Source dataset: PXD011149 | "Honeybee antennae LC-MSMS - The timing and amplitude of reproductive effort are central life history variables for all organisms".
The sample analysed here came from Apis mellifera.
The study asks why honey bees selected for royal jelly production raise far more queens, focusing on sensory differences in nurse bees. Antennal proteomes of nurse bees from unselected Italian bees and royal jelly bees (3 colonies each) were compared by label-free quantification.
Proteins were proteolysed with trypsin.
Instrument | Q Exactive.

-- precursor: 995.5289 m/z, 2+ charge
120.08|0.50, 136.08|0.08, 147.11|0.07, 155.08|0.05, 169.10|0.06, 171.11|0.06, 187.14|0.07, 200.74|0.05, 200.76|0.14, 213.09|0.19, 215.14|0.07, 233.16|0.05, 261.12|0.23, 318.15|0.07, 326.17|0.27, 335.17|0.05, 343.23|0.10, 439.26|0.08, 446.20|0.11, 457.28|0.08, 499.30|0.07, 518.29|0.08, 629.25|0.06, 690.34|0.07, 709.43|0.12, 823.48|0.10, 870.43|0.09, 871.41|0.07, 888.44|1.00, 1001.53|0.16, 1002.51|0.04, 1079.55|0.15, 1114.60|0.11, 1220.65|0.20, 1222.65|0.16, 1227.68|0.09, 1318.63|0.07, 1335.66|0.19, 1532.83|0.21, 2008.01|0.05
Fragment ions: 147.11 (y1) | 518.29 (y5) | 690.34 (y7) | 888.44 (y9) | 1001.53 (y10) | 1227.68 (y12) | 171.11 (b2) | 870.43 (y9-H2O) | 871.41 (y9-NH3) | 120.08 (Imm-F)
Leading candidate: GLETFSQLLIPTGDGSNLK (prob. 90%)
PTMs: none; Chemical formula: C88H144N22O30; Calculated mass: 1989.0419 Da; Mass error: +0.7 ppm; Protein: Beta-hexosaminidase (LOC726818, A0A7M7GQ31); Position in protein: 183-201